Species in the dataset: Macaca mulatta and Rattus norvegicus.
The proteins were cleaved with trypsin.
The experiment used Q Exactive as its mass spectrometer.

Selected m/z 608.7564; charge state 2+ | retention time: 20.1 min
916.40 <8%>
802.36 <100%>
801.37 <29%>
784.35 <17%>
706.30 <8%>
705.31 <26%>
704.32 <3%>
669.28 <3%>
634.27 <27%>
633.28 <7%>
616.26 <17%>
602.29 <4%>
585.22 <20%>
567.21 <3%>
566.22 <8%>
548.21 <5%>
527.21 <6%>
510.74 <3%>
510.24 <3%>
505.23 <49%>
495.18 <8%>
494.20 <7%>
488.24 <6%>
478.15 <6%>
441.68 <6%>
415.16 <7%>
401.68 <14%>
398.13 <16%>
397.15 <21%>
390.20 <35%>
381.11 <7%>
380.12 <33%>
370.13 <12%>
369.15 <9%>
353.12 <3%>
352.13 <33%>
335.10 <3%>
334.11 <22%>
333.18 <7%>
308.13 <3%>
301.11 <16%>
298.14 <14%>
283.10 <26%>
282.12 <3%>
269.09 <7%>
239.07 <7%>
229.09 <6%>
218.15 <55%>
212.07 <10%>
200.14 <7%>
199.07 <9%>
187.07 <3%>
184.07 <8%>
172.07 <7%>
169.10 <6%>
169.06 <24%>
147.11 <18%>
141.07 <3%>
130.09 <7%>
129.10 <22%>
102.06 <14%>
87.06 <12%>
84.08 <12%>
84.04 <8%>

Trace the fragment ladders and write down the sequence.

For precursor m/z 608.7564 and charge 2+: neutral mass 1215.498 Da.

In the y series, reading runs from the C-terminus and begins at water plus a proton (19.018):
y1 147.11: +128.09 = K
y2 218.15: +71.04 = A
y3 333.18: +115.03 = D
y4 390.20: +57.02 = G
y5 505.23: +115.03 = D
y6 634.27: +129.04 = E
y7 705.31: +71.04 = A
y8 802.36: +97.05 = P
y9 916.40: +114.04 = N
Beyond the last y ion, up to the whole peptide (MH+): 300.11 = possibly H + Y, or N + W (order not shown)

Reading the b ions from the N-terminus, with a proton (1.007) as the start:
b(n) 187.07: +186.06 = possibly W, or A + D, or E + G (order not shown)
b(n) 301.11: +114.04 = N
b(n) 415.16: +114.05 = N

Result: <186.06>NNPAEDGDAK, incomplete where a mass is shown.

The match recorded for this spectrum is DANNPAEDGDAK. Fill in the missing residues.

DA accounts for the 186.06 gap (calc. 186.064).
Peptide mass: 1215.500 Da (calculated).

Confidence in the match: 99%
Fragment matches:
mz,ion
84.04,Imm-E-H2O
84.08,Imm-K-NH3
87.06,Imm-N
102.06,Imm-E
129.10,y1-H2O
130.09,y1-NH3
147.11,y1
169.06,b2-H2O
169.10,PA internal
187.07,b2
200.14,y2-H2O
218.15,y2
229.09,NN internal
283.10,b3-H2O
298.14,PAE internal
301.11,b3
333.18,y3
390.20,y4
397.15,b4-H2O
398.13,b4-NH3
401.68,y8^2+
415.16,b4
494.20,b5-H2O
495.18,b5-NH3
505.23,y5
566.22,b6-NH3
585.22,PAEDGD internal
616.26,y6-H2O
634.27,y6
705.31,y7
784.35,y8-H2O
802.36,y8
916.40,y9